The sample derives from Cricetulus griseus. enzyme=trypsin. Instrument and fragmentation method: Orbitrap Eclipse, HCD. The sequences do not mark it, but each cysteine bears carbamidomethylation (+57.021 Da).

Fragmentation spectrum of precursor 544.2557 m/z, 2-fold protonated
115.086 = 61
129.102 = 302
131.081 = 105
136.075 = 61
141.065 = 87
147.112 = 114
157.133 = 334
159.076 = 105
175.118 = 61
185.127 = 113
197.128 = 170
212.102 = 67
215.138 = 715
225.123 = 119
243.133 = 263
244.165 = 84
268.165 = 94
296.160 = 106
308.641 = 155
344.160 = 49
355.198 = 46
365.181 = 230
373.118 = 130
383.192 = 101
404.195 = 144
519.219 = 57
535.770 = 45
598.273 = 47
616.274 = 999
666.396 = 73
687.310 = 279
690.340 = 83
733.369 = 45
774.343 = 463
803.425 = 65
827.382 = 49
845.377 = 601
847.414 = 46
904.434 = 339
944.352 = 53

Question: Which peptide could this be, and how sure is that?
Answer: ELASAPDCPK
Est. probability: 0.99

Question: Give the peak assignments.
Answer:
616.274 y(5)
215.138 a(2)
845.377 y(8)
774.343 y(7)
157.133 internal LA-CO
129.102 y(1)-H2O
687.310 y(6)
243.133 b(2)
308.641 y(5)++
404.195 y(3)
373.118 internal PDC
225.123 b(2)-H2O
147.112 y(1)
185.127 internal LA
296.160 b(3)-H2O
131.081 internal AS-CO
159.076 internal AS
383.192 b(4)-H2O
141.065 internal AS-H2O
244.165 y(2)
519.219 y(4)
344.160 y(6)++